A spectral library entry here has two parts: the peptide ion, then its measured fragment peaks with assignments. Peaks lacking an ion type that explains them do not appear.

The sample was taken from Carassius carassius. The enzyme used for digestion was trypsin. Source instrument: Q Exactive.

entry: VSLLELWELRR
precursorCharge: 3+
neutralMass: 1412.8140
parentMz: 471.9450
436.7562=86 "y6++"
501.2756=64 "y7++"
557.8245=86 "y8++"
614.3640=272 "y9++"
742.4047=83 "y5-NH3+"
1314.7590=999 "y10+"
Confidence: 99%

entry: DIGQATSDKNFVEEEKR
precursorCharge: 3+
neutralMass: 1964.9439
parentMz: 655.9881
175.1189=75 "y1+"
186.0866=27 "int(GQ)"
201.1235=435 "a2+"
229.1183=104 "b2+"
303.2136=91 "y2+"
561.2994=42 "y4+"
589.8114=30 "y9++"
690.3345=194 "y5+"
789.4081=52 "y6+"
860.9072=58 "y15-NH3++"
1050.5090=112 "y8+"
1481.7205=255 "y12+"
1552.7516=503 "y13+"
1737.8346=999 "y15+"
Confidence: 99%